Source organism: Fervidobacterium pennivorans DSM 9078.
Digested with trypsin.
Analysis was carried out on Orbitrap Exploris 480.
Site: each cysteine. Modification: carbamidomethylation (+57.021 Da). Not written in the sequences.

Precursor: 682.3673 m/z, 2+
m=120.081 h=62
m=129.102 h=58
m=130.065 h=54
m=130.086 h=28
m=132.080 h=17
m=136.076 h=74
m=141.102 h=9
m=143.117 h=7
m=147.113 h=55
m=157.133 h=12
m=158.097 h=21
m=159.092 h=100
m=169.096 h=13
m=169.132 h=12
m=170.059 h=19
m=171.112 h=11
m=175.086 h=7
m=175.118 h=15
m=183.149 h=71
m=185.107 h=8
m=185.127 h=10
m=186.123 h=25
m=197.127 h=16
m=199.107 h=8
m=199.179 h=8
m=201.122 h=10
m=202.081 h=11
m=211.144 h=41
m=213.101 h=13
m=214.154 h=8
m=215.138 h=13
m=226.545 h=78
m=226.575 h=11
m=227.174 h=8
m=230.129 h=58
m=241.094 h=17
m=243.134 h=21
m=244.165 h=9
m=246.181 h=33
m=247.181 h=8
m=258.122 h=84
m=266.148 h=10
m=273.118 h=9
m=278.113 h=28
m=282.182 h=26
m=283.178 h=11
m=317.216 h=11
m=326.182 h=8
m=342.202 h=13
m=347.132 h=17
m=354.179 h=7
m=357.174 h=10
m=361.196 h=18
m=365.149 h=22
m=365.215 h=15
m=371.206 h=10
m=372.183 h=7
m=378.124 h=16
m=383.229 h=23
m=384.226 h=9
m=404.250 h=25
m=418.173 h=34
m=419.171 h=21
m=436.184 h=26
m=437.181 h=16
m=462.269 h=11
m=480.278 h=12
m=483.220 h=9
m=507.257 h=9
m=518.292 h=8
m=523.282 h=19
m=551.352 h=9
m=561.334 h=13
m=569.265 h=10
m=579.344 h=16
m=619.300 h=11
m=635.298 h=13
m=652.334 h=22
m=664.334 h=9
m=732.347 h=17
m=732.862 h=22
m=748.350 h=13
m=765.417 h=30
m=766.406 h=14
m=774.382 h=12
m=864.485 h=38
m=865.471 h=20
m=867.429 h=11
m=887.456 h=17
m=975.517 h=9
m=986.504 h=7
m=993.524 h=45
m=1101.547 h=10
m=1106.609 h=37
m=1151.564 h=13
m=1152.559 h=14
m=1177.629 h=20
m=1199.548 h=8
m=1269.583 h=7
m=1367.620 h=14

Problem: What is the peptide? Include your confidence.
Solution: WAIEVIENYVK
Confidence: very strong, 99%

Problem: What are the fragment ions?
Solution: 129.10 y1-H2O; 130.09 y1-NH3; 136.08 immonium Y; 147.11 y1; 159.09 immonium W; 230.13 a2; 246.18 y2; 258.12 b2; 342.20 internal-IEV; 357.17 internal-IEN; 371.21 b3; 523.28 y4; 635.30 y5-NH3; 652.33 y5; 765.42 y6; 864.49 y7; 975.52 y8-H2O; 993.52 y8; 1101.55 b9-NH3; 1106.61 y9; 1177.63 y10

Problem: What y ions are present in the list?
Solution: y1, y2, y4, y5, y6, y7, y8, y9 and y10.